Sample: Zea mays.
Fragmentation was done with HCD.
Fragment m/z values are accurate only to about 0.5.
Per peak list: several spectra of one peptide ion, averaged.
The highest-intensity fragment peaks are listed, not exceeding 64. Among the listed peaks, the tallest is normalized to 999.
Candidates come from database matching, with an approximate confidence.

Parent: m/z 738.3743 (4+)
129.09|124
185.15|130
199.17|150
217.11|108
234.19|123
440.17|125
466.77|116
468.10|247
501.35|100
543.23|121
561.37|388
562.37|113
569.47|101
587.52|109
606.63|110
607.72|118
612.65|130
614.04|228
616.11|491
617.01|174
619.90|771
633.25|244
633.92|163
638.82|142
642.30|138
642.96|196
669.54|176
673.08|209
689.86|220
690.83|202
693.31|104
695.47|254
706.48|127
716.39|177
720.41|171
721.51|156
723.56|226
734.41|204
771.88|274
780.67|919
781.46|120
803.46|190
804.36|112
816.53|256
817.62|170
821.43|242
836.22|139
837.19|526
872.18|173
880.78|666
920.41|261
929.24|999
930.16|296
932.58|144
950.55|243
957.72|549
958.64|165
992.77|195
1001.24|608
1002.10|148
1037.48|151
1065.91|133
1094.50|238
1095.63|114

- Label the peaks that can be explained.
  234.19 y2 +SK; 561.37 y5 +PTE; 673.08 y12²⁺; 723.56 y13²⁺ +T; 780.67 y14²⁺ +N; 837.19 y15²⁺ +L; 880.78 y16²⁺ +S; 929.24 y17²⁺ +P; 619.90 y17³⁺; 957.72 y18²⁺ +G; 1001.24 y19²⁺ +S; 1065.91 y20²⁺ +E; 734.41 b7; 821.43 b8 +S; 950.55 b9 +E; 1037.48 b10 +S; 1094.50 b11 +G; 932.58 b18²⁺; 716.39 b7-H2O; 803.46 b8-H2O; 562.37 y5 M+1; 1095.63 b11 M+1

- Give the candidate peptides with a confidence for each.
  KGQGFDTSESGPSLNTTRPTISKPTESK - very strong, 99%

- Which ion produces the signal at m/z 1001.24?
  Peak m/z 1001.24 -> y19²⁺: the last 19 residues (SGPSLNTTRPTISKPTESK), charge 2+.

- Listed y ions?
  y2, y5, y12, y13, y14, y15, y16, y17, y18, y19 and y20.

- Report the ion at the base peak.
  Ion: y17²⁺. m/z: 929.24. Corresponds to the last 17 residues (PSLNTTRPTISKPTESK), charge 2+.

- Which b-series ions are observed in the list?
  b7, b8, b9, b10, b11 and b18.